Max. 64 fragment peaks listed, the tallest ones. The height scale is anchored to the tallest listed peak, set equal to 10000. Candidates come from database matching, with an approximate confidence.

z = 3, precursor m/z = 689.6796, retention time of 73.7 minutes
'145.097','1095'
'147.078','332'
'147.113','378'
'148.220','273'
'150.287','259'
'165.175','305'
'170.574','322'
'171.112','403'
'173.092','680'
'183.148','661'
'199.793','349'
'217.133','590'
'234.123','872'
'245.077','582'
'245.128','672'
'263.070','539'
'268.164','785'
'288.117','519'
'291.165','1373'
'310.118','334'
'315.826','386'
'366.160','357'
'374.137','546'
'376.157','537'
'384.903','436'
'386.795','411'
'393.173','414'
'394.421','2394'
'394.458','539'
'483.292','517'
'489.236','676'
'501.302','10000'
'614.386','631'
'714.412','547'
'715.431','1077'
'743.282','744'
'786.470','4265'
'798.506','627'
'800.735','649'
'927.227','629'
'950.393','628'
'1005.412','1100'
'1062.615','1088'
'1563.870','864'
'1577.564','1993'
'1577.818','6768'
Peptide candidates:
1. TADEGADTPFYLATLPIGSK 90%
Mods: none
Calculated monoisotopic mass: 2066.0208 Da
Error: -1.9 ppm
Matched intensity: 53%
Bonds covered: 9 of 19
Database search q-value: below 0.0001
Taxon: Schistosoma mansoni
Ion assignments:
ion	m/z
a2	145.097
y1	147.113
internal IG	171.112
b2	173.092
internal PF-28	217.133
internal DE	245.077
internal PF	245.128
internal PIG	268.164
b3	288.117
y3	291.165
y5-18	483.292
y5	501.302
y6	614.386
y7	715.431
b8-18	743.282
y8	786.470
b10	1005.412
y10	1062.615

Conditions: This sample is of Schistosoma mansoni origin. Conditions of this sample: material: esophageal fragment of adult worm; time: adult, 45 days after mouse infection. Cleavage enzyme: trypsin. Mass spectrometer: Q Exactive HF.